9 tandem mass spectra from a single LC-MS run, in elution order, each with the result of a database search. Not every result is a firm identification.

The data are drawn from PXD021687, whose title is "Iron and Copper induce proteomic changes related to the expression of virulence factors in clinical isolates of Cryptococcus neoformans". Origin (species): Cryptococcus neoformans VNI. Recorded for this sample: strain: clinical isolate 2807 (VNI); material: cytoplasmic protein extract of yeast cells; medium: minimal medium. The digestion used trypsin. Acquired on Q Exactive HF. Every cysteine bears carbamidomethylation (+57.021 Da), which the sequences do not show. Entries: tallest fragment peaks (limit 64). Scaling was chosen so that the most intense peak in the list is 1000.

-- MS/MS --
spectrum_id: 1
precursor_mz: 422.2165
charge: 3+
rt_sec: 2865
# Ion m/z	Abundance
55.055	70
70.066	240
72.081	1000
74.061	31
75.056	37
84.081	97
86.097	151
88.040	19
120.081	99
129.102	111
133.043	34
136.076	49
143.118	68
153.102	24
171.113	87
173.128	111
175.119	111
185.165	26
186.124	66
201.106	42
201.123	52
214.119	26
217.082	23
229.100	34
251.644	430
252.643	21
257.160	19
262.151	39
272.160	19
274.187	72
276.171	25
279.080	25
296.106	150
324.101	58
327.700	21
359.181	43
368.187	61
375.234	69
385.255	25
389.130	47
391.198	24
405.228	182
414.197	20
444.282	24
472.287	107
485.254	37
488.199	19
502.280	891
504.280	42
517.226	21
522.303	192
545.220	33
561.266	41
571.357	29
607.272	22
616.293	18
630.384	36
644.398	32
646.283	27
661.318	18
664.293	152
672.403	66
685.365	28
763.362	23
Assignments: y_1 +R 175.119; y_2 +V 274.187; y_3 +M 405.228; y_4 +P 502.280; y_4^2+ 251.644; b_2 +FK 276.171; b_3 +D 391.198; b_5 +TD 607.272; b_6 +G 664.293; b_7 +V 763.362; y_2-17 257.160; y_4-17 485.254; b_6-18 646.283; internal PM-28 201.106; internal DT 217.082; internal PM 229.100; internal DTDG 389.130; immonium P 70.066; immonium V 72.081; immonium T 74.061; immonium K-17 84.081; immonium D 88.040; immonium F 120.081
Proposed peptide: FKDTDGVPMVR
Posterior probability: 0.99
Molecular formula: C55H89N15O17S
Backbone bonds with an ion: 8 of 10
Source protein: 6-phosphogluconate dehydrogenase, decarboxylating (CNAG_07561, J9VI11)
Taxon: Cryptococcus neoformans
Probably co-isolated: VATVSLPR [z=2] - b_2 171.113; b_3 272.160; y_3 385.255; y_4 472.287; y_5 571.357; y_6 672.403

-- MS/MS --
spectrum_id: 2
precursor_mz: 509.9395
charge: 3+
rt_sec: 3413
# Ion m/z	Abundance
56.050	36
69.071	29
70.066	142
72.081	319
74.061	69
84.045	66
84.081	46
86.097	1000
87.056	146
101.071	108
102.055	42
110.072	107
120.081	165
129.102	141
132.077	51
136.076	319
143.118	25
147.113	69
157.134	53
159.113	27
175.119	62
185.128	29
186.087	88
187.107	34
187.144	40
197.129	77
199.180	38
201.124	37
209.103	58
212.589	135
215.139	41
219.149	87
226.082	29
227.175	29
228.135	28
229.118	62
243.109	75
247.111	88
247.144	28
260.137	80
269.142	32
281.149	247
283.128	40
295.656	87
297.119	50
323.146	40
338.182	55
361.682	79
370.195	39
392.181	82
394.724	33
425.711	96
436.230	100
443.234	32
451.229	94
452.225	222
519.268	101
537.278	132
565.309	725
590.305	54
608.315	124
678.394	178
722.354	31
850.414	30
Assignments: y_1 +R 175.119; y_2 +Y 338.182; y_3 +N 452.225; y_4 +I 565.309; y_5 +I 678.394; b_2 +HA 209.103; b_3 +N 323.146; b_4 +L 436.230; b_5 +T 537.278; b_5^2+ 269.142; b_6 +A 608.315; b_7 +N 722.354; b_7^2+ 361.682; b_8 +Q 850.414; b_8^2+ 425.711; b_5-18 519.268; b_5-18^2+ 260.137; b_6-18 590.305; b_6-18^2+ 295.656; internal AN 186.087; internal LT-28 187.144; internal LT-18 197.129; internal II-28 199.180; internal LT 215.139; internal II 227.175; internal NL 228.135; internal NQ 243.109; immonium T 74.061; immonium Q-17 84.045; immonium L/I 86.097; immonium N 87.056; immonium Q 101.071; immonium H 110.072; immonium Y 136.076
Proposed peptide: HANLTANQIINYR
Posterior probability: 0.99
Molecular formula: C66H106N22O20
Backbone bonds with an ion: 11 of 12
Source protein: Clathrin heavy chain (CNAG_04904, J9VV68)
Taxon: Cryptococcus neoformans

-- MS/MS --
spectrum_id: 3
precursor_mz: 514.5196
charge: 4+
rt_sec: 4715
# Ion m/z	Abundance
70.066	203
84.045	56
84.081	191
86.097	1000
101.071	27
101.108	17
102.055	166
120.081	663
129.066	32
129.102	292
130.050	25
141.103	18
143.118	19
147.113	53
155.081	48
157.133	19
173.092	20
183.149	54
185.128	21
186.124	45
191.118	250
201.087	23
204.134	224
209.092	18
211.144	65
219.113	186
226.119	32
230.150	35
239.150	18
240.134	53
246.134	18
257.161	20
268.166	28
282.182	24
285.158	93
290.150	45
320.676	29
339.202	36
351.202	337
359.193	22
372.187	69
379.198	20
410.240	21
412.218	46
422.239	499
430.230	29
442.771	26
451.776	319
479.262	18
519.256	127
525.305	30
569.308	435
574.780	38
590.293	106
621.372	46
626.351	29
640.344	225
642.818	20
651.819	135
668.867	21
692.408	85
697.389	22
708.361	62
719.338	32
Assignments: y_1 +K 147.113; y_2 +G 204.134; y_3 +F 351.202; y_4 +A 422.239; y_5 +F 569.308; y_5^2+ 285.158; y_6 +A 640.344; y_6^2+ 320.676; y_13^2+ 668.867; b_2 +KQ 257.161; b_3 +D 372.187; b_4 +F 519.256; b_5 +A 590.293; b_6 +E 719.338; b_10^2+ 574.780; b_12^2+ +PG 651.819; b_13^2+ +L 708.361; y_1-18 129.102; y_2-18 186.124; b_2-18 239.150; b_2-17 240.134; b_2-18^2+ 120.081; b_12-18^2+ 642.818; a_1 101.108; internal PG 155.081; internal LA-28 157.133; internal AT 173.092; internal LA 185.128; internal FA-28 191.118; internal AE 201.087; internal FA 219.113; internal TK 230.150; internal PGL 268.166; internal AFA 290.150; internal PGLA 339.202; internal TKE 359.193; internal KEPG 412.218; internal EATK 430.230; immonium P 70.066; immonium E-18 84.045; immonium K-17 84.081; immonium L/I 86.097; immonium Q 101.071; immonium E 102.055
Proposed peptide: KQDFAEATKEPGLAFAFGK
Posterior probability: 0.99
Molecular formula: C95H143N23O28
Backbone bonds with an ion: 13 of 18
Source protein: Saccharopepsin (CNAG_00581, J9VH59)
Taxon: Cryptococcus neoformans

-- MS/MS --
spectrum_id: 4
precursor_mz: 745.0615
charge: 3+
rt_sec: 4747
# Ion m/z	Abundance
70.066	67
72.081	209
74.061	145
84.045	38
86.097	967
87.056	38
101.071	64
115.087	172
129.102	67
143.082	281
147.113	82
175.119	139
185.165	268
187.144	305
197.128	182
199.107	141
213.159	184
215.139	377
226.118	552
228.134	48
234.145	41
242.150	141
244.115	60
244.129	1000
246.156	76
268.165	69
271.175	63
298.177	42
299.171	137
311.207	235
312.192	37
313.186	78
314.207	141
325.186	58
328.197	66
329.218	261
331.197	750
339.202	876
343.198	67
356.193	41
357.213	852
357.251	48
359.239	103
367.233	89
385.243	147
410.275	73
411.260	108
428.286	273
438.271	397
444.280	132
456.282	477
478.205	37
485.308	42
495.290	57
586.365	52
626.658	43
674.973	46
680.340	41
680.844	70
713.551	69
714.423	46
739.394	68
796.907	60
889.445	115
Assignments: y_1 +R 175.119; y_2 +A 246.156; y_3 +L 359.239; y_5 +QV 586.365; y_6 +Q 714.423; y_13^2+ 739.394; y_14^2+ +D 796.907; y_16^2+ +GQ 889.445; b_2 +AA 143.082; b_3 +T 244.129; b_4 +L 357.213; b_5 +V 456.282; b_3-18 226.118; b_4-18 339.202; b_5-18 438.271; b_6-18 495.290; a_2 115.087; a_4 329.218; a_5 428.286; internal LV-28 185.165; internal TL-28 187.144; internal TL-18 197.128; internal LV 213.159; internal TL 215.139; internal QV 228.134; internal LQ 242.150; internal TLV 314.207; internal QQV 356.193; internal ATLV 385.243; immonium V 72.081; immonium T 74.061; immonium Q-17 84.045; immonium L/I 86.097; immonium N 87.056; immonium Q 101.071
Proposed peptide: AATLVGQDNDQVGHLQQVLAR
Posterior probability: 0.99
Molecular formula: C94H157N31O32
Backbone bonds with an ion: 11 of 20
Source protein: Plasma membrane ATPase (CNAG_06400, J9VWK6)
Taxon: Cryptococcus neoformans

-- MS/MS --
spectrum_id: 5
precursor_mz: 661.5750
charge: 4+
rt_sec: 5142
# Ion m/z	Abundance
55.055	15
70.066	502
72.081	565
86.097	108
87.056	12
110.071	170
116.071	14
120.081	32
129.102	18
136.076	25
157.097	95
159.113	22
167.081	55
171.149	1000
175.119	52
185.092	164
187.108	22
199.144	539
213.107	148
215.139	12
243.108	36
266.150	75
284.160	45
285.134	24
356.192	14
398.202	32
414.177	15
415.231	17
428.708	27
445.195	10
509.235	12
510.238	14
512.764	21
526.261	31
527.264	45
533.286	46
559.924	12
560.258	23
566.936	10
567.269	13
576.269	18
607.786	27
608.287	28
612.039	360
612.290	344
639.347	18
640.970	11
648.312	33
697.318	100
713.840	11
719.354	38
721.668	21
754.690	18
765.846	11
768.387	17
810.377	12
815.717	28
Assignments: y_1 +R 175.119; y_4 +NML 533.286; y_5 +D 648.312; y_6 +A 719.354; y_7^2+ +H 428.708; y_8^2+ +Y 510.238; y_11^2+ +PYN 697.318; y_12^2+ +H 765.846; y_13^3+ +F 559.924; y_20^3+ 815.717; y_20^4+ 612.039; b_2 +VV 199.144; a_2 171.149; internal PS-28 157.097; internal SV-28 159.113; internal PS-18 167.081; internal PS 185.092; internal SV 187.108; internal NQ 243.108; internal VPS-18 266.150; internal VPS 284.160; internal FH 285.134; internal NQI 356.192; internal PSVN 398.202; internal EFH 414.177; internal PSVNQ 526.261; internal IEFH 527.264; internal PSVNQI 639.347; immonium P 70.066; immonium V 72.081; immonium L/I 86.097; immonium N 87.056; immonium H 110.071; immonium F 120.081; immonium Y 136.076; y_13^3+ isotope 560.258; y_20^4+ isotope 612.290
Proposed peptide: VVPSVNQIEFHPYNYHADNMLR
Posterior probability: 0.99
Molecular formula: C119H175N33O34S
Backbone bonds with an ion: 10 of 21
Source protein: Aldose reductase (CNAG_05521, J9VWX4)
Taxon: Cryptococcus neoformans

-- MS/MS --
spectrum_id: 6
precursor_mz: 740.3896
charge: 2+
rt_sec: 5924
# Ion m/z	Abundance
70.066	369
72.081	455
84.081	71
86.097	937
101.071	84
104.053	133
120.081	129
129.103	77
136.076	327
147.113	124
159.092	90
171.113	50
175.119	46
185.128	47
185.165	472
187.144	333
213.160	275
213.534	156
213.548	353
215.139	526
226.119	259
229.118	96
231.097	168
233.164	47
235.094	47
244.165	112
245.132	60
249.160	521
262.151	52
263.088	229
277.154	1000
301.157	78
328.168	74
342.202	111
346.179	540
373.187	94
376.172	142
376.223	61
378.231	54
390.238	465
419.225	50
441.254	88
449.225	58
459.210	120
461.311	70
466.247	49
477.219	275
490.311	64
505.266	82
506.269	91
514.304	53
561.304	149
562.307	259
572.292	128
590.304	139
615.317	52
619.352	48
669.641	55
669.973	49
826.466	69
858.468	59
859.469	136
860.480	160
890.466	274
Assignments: y_1 +K 147.113; y_8 890.466; b_2 +TL 215.139; b_3 +M 346.179; b_4 +M 477.219; b_5 +L 590.304; y_1-18 129.103; y_8-64 826.466; b_3-18 328.168; b_4-18 459.210; b_5-18 572.292; a_2 187.144; a_4 449.225; a_5 562.307; internal LMM 376.172; immonium P 70.066; immonium V 72.081; immonium K-17 84.081; immonium L/I 86.097; immonium M 104.053
Proposed peptide: TLMMLPTDM(+15.99)ALVK
Posterior probability: 0.90
Molecular formula: C64H114N14O19S3
Backbone bonds with an ion: 5 of 12
Source protein: Cytochrome c peroxidase, mitochondrial (CCP1, Q6URB0)
Taxon: Cryptococcus neoformans

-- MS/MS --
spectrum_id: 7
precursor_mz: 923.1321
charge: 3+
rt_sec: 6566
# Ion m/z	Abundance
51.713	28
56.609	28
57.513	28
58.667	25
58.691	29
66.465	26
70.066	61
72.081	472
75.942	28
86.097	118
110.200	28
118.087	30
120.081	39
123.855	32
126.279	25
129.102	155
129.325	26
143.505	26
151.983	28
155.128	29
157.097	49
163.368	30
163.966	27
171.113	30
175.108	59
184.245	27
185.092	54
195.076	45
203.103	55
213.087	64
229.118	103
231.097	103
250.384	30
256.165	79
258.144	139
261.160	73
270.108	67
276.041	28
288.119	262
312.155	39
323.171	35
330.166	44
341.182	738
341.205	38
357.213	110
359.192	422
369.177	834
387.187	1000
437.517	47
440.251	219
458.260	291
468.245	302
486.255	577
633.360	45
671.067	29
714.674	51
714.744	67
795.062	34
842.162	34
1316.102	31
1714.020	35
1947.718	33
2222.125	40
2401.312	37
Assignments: y_5 633.360; b_2 +ET 231.097; b_3 +G 288.119; b_4 +V 387.187; b_5 +V 486.255; y_1-18 129.102; b_2-18 213.087; b_3-18 270.108; b_4-18 369.177; b_5-18 468.245; a_2 203.103; a_4 359.192; a_5 458.260; internal GV 157.097; internal PS 185.092; internal GVV 256.165; internal TGV 258.144; internal LF 261.160; internal TGVV 357.213; immonium P 70.066; immonium V 72.081; immonium L/I 86.097; immonium F 120.081
Proposed peptide: ETGVVPTMNQIECHPSLIQPELFK
Posterior probability: 0.60

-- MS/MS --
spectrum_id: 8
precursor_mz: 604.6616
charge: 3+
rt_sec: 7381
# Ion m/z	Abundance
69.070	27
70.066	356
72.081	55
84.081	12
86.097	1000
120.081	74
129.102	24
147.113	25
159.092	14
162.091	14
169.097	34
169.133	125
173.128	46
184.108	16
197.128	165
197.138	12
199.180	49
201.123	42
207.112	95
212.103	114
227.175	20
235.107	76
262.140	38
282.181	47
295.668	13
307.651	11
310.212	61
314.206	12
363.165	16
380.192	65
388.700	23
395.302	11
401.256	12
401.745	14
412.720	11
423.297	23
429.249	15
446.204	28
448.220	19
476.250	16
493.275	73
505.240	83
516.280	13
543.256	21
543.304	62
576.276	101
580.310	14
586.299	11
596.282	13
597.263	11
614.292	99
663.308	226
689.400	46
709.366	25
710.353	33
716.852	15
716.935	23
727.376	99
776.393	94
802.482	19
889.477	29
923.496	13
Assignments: y_1 +K 147.113; y_2 +D 262.140; y_3 +W 448.220; y_4 +G 505.240; y_5 +A 576.276; y_6 +S 663.308; y_7 +I 776.393; y_7^2+ 388.700; y_8 +I 889.477; y_10^2+ +PV 543.304; b_2 +FS 235.107; b_4 +PN 446.204; b_5 +P 543.256; b_6 +A 614.292; b_7 +L 727.376; b_9 +PV 923.496; y_1-18 129.102; b_6-18 596.282; b_6-17 597.263; b_7-18 709.366; b_7-17 710.353; a_2 207.112; a_6 586.299; internal PA 169.097; internal PV-28 169.133; internal IS-28 173.128; internal PN-28 184.108; internal PV 197.128; internal II-28 199.180; internal IS 201.123; internal PN 212.103; internal II 227.175; internal PAL 282.181; internal LPV 310.212; internal IIS 314.206; internal PNPA 380.192; internal LPVI 423.297; internal PNPAL 493.275; immonium P 70.066; immonium V 72.081; immonium K-17 84.081; immonium L/I 86.097; immonium F 120.081; immonium W 159.092
Proposed peptide: FSPNPALPVIISAGWDK
Posterior probability: 0.99
Molecular formula: C86H130N20O23
Backbone bonds with an ion: 13 of 16
Source protein: Guanine nucleotide-binding protein subunit beta-like protein (CNAG_05465, J9W3X8)
Taxon: Cryptococcus neoformans

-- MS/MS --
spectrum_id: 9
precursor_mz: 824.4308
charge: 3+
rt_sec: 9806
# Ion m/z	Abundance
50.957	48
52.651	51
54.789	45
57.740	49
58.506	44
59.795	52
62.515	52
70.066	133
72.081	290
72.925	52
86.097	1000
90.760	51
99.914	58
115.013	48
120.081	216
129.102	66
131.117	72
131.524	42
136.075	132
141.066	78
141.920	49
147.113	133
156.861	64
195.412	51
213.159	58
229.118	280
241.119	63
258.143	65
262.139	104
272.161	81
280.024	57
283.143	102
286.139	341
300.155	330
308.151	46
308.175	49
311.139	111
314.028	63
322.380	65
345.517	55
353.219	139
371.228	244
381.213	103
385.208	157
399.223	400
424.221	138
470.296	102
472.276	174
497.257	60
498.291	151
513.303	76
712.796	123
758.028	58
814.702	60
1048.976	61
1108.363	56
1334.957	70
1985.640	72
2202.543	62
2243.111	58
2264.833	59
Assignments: y_1 +K 147.113; y_2 +D 262.139; y_4 +PI 472.276; b_2 +LD 229.118; b_3 +A 300.155; b_4 +V 399.223; b_5 +V 498.291; y_1-18 129.102; b_4-18 381.213; a_3 272.161; a_4 371.228; a_5 470.296; internal IV 213.159; internal DAV 286.139; internal DAVV 385.208; immonium P 70.066; immonium V 72.081; immonium L/I 86.097; immonium F 120.081; immonium Y 136.075
Proposed peptide: LDAVVTAAGIVENFVAHEYPIDK
Posterior probability: 0.90
Molecular formula: C113H175N27O35
Backbone bonds with an ion: 7 of 22
Source protein: D-arabinitol 2-dehydrogenase (CNAG_02925, J9VH84)
Taxon: Cryptococcus neoformans